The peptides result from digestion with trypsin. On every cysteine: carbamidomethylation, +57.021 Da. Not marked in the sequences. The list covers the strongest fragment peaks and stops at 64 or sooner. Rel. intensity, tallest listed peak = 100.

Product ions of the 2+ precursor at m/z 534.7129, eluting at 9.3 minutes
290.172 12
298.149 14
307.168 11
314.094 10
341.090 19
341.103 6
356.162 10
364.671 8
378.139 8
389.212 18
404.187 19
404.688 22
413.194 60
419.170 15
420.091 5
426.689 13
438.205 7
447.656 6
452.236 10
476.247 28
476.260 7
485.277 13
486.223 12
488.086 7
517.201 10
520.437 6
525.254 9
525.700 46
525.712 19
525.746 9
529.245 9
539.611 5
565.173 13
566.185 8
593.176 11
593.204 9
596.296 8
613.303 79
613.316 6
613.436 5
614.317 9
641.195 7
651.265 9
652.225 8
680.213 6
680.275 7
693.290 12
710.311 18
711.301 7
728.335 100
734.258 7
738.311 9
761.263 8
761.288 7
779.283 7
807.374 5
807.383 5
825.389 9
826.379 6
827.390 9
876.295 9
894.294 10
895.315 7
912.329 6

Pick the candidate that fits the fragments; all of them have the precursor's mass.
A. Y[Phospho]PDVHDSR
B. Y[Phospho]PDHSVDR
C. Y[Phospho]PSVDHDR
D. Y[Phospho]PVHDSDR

B
Matching the b and y ions to the spectrum gives 8 for A, 13 for B, 8 for C and 8 for D.

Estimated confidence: 0.99
Annotation: 728.34 = y6 | 613.30 = y5 | 413.19 = y7(2+) | 525.70 = precursor-18(2+) | 476.25 = y4 | 404.69 = y7-17(2+) | 341.09 = b2 | 404.19 = y7-18(2+) | 710.31 = y6-18 | 389.21 = y3 | 298.15 = y5-18(2+) | 593.18 = b4 | 356.16 = y6-17(2+) | 894.29 = b7 | 825.39 = y7 | 876.30 = b7-18 | 364.67 = y6(2+) | 761.26 = b6-18 | 711.30 = y6-17 | 779.28 = b6 | 680.21 = b5 | 447.66 = b7(2+) | 807.37 = y7-18